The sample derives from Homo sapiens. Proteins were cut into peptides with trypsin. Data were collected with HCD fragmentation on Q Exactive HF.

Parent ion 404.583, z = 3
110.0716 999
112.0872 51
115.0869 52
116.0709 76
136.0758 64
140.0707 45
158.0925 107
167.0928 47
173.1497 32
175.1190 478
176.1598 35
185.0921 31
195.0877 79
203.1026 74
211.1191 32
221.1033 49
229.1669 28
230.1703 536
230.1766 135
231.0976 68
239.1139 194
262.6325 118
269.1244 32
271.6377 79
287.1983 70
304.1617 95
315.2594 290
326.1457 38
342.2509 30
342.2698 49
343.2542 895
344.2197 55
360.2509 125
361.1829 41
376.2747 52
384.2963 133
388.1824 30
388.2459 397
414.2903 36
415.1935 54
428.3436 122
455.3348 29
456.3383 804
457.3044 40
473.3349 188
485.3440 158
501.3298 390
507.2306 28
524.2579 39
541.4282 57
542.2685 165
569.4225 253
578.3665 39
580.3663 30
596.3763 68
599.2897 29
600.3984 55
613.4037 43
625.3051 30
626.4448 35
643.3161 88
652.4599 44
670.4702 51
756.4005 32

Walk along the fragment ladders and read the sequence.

The precursor at m/z 404.583, charge 3+, has a neutral mass of 1210.727 Da.

Take water plus a proton (19.018) as the start and read the y series from the C-terminus:
y1 175.1190: +156.1012 = R
y2 304.1617: +129.0427 = E
y4 542.2685: +238.1068 = perhaps H + T (order unknown)
y5 643.3161: +101.0476 = T
y6 756.4005: +113.0844 = L/I
Step from the final y ion to the whole peptide (MH+): 455.33 = possibly L/I + L/I, after taking off the terminal +229.16

b ions in order from the N-terminus, measured from a proton (1.007):
b1 343.2542: +342.2469 = L/I with the terminal +229.16
b2 456.3383: +113.0841 = L/I
b3 569.4225: +113.0842 = L/I
b4 670.4702: +101.0477 = T

Putting the steps together: (tmt)-LLLT<gap 238.1068>ER. This is not a full sequence. Each L may be isoleucine.

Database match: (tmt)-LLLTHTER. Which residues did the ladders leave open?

238.1068 Da is HT, whose residues add up to 238.107.
Total: 1210.724 Da calculated, 1210.727 Da from the precursor.

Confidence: 0.99
Fragment annotation: y1 at 175.1190, y2 at 304.1617, y4 at 542.2685, y4(2+) at 271.6377, y5 at 643.3161, y6 at 756.4005, b1 at 343.2542, b2 at 456.3383, b3 at 569.4225, b4 at 670.4702, y1-NH3 at 158.0925, y3-NH3 at 388.1824, y4-H2O at 524.2579, y4-H2O(2+) at 262.6325, y5-H2O at 625.3051, b4-H2O at 652.4599, a1 at 315.2594, a2 at 428.3436, a3 at 541.4282, int. TE-CO at 203.1026, int. TH-CO at 211.1191, int. TH-H2O at 221.1033, int. TE at 231.0976, int. TH at 239.1139, immonium H at 110.0716, immonium R-NH3 at 112.0872, cleaved tag at 230.1703